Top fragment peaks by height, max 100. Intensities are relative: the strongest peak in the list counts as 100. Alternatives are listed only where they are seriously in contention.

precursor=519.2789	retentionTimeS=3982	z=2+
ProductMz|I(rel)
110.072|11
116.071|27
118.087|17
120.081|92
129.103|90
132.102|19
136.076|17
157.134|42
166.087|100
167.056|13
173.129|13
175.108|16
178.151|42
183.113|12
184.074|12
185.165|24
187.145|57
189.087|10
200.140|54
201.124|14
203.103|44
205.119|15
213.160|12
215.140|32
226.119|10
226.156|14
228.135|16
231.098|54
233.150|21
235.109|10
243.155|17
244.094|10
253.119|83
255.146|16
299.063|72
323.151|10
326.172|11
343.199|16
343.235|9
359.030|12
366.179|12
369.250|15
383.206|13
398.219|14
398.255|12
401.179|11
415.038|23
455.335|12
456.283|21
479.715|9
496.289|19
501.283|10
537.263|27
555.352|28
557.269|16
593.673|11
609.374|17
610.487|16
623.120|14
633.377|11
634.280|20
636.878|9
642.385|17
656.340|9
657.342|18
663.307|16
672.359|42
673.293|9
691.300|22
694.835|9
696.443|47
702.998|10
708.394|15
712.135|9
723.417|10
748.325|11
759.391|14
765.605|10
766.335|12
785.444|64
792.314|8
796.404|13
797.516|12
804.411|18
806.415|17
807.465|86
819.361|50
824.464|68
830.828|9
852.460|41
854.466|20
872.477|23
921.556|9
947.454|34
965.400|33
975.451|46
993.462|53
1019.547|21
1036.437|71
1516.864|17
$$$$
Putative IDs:
#1 TEVKVDISF, 0.99
Molecular formula: C47H76N10O16 | Theoretical neutral mass: 1036.5441 Da | Error: -0.8 ppm | Share of listed intensity explained: 27% | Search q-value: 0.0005 | Order not fixed by the main ion series: T1-E2, K4-D6
Peak annotations: 166.087 -> y1+, 253.119 -> y2+, 708.394 -> y6+, 807.465 -> y7+, 231.098 -> b2+, 672.359 -> b6+, 785.444 -> b7+, 872.477 -> b8+, 235.109 -> y2-H2O+, 854.466 -> b8-H2O+, 203.103 -> a2+, 343.199 -> internal-KVD, 456.283 -> internal-EVKV, 120.081 -> imm F

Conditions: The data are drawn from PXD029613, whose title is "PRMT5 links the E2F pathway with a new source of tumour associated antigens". The sample material stems from Homo sapiens. Recorded for this sample: strain: HCT116; material: colon cancer cells. The analysis was done without digesting the sample with a protease. Instrument = Orbitrap Fusion Lumos.